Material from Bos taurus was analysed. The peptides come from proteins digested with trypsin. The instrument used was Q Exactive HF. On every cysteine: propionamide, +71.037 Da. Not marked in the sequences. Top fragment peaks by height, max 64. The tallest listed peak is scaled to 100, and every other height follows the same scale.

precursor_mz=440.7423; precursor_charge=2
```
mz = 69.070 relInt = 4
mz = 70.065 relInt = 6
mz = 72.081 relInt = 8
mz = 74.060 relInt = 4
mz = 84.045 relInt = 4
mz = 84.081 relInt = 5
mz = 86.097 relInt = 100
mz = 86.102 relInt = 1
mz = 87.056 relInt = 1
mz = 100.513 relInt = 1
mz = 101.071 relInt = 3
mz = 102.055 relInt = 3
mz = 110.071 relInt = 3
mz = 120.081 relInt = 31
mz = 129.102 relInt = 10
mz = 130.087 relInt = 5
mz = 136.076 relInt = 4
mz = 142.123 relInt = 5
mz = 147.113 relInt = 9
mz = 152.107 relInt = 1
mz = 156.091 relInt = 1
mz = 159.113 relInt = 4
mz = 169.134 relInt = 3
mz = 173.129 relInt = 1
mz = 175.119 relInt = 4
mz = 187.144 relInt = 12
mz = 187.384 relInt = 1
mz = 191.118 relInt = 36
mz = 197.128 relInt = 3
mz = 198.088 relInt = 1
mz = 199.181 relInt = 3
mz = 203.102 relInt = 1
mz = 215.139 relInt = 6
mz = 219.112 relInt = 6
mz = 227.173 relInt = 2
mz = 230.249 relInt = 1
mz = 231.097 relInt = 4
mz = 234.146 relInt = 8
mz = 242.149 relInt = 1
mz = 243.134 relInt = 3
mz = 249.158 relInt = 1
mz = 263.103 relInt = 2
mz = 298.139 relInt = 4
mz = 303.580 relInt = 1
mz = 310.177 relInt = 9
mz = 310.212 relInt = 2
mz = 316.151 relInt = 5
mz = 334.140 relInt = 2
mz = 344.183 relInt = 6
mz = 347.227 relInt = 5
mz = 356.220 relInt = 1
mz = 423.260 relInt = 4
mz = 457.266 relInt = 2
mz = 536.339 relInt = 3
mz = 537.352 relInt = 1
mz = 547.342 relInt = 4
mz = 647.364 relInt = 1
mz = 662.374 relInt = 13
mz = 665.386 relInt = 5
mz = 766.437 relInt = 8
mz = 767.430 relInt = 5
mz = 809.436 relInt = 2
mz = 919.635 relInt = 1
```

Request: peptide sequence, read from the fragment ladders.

Since the precursor at m/z 440.7423 has charge 2+, its neutral mass is 879.470 Da.

y-ion ladder, read starting at the C-terminus, from H2O plus a proton (19.018):
y1 147.113: +128.095 = K
y2 234.146: +87.033 = S
y3 347.227: +113.081 = L/I
y5 547.342: +200.115 = a gap, perhaps L/I + S, or T + V
y6 662.374: +115.032 = D
y7 809.436: +147.062 = F
MH+ - last y ion: 71.04 = A

Here is the b series, read from the N-terminus and starting from a proton (1.007):
b2 219.112: +218.105 = a gap, perhaps A + F
b3 334.140: +115.028 = D

The steps fix AFD[200.115 Da]LSK, where a mass stands for residues that they leave open. L stands for leucine or isoleucine, which have the same mass.

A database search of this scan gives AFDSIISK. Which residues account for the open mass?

200.115 Da is SI, whose residues add up to 200.116.
Its calculated mass is 879.470 Da, and the precursor gives 879.470.

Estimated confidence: 99%
Fragment ions:
  147.113 y1
  234.146 y2
  347.227 y3
  547.342 y5
  662.374 y6
  809.436 y7
  219.112 b2
  334.140 b3
  129.102 y1-H2O
  130.087 y1-NH3
  191.118 a2
  199.181 int II-CO
  227.173 int II
  263.103 int FD
  298.139 int DSI-H2O
  316.151 int DSI
  84.081 imm(K-NH3)
  86.097 imm(L/I)
  120.081 imm(F)
Likely also present: ITELLYK, 2+, precursor 440.26. Ions: b2 215.139, y2 310.177, b3 344.183, y3 423.260, b4 457.266, y4 536.339, y5 665.386, y6 766.437